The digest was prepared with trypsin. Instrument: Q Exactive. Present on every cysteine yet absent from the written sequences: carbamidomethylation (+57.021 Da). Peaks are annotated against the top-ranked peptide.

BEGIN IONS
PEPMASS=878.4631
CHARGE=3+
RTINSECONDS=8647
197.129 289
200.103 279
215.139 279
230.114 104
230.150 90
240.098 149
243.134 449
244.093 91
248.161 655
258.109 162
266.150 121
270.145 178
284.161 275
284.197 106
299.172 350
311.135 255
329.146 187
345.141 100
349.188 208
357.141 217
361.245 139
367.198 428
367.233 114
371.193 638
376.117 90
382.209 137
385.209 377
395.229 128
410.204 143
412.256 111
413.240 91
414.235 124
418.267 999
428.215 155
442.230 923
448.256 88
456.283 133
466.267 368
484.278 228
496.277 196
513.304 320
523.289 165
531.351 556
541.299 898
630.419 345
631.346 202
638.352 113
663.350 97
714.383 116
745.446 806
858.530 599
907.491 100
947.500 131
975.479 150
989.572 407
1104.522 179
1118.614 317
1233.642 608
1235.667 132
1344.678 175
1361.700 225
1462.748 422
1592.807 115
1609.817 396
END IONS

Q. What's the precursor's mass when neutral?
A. 2632.367 Da, i.e. (m/z − 1.00728) × 3.

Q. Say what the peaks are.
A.
248.161 → y2
361.245 → y3
418.267 → y4
531.351 → y5
630.419 → y6
745.446 → y7
858.530 → y8
989.572 → y9
1118.614 → y10
1233.642 → y11
1361.700 → y12
1462.748 → y13
1609.817 → y14
243.134 → b2
371.193 → b3
442.230 → b4
541.299 → b5
638.352 → b6
230.150 → y2-H2O
1344.678 → y12-NH3
523.289 → b5-H2O
907.491 → b9-H2O
215.139 → a2
414.235 → a4
513.304 → a5
197.129 → VP internal
200.103 → QA internal
230.114 → TQ internal
240.098 → EQ-H2O internal
244.093 → QD internal
258.109 → EQ internal
266.150 → PVS-H2O internal
284.161 → PVS internal
284.197 → IGI internal
299.172 → QAV internal
311.135 → EQA-H2O internal
329.146 → EQA internal
345.141 → TQD internal
367.233 → AVPV internal
376.117 → DEM internal
385.209 → PVST internal
428.215 → EQAV internal
484.278 → PVSTV internal
631.346 → PVSTVF internal

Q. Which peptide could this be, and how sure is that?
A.
- LEQAVPVSTVFTQDEMIDVIGITK (0.99)

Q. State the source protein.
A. Large ribosomal subunit protein uL3 (rpl3, A0A8C4I257), residues 206 to 229.

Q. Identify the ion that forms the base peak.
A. The peak at m/z 418.267 is y4: the last 4 residues (GITK), charge 1+.